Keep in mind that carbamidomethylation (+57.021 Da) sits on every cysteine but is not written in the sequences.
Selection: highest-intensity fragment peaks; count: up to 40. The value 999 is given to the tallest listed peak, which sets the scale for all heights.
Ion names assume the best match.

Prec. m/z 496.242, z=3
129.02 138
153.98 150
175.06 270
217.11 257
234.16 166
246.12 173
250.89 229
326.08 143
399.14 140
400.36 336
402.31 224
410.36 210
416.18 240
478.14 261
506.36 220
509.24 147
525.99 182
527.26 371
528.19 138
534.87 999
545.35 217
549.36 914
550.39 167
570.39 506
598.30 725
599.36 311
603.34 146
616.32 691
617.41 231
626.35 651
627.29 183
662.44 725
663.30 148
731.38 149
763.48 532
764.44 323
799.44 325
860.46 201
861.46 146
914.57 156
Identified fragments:
* 175.06 = y(1) +R
* 402.31 = y(3) +NL
* 549.36 = y(4) +F
* 662.44 = y(5) +L
* 799.44 = y(6) +H
* 400.36 = y(6)²⁺
* 914.57 = y(7) +D
* 506.36 = y(8)²⁺ +P
* 534.87 = y(9)²⁺ +G
* 570.39 = y(10)²⁺ +A
* 525.99 = y(9)-H2O²⁺
* 550.39 = y(4) iso1
* 663.30 = y(5) iso1
Best hit: (ac)-ASM(ox)AGPDHLFNLR (confidence 99%)
PTMs: acetylation on the N-terminus and oxidation on M3 | Share of listed intensity explained: 42% | Cleavages seen: 9 of 12 | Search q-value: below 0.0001 | Organism: Arabidopsis thaliana | Residues whose order the peaks leave open: A1-M3, N11-L12

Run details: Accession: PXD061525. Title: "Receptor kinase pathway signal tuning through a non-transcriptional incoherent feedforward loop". Material from Arabidopsis thaliana was analysed. Sample conditions: treatment: CLE45 peptide; material: roots; dose: 20 nM; time: 3 h treatment; extract: anti-GFP immunoprecipitate, gel lane 15-250 kDa. Digest: trypsin. The mass spectrometer was Orbitrap Fusion. Fragment tolerance: 0.5 m/z.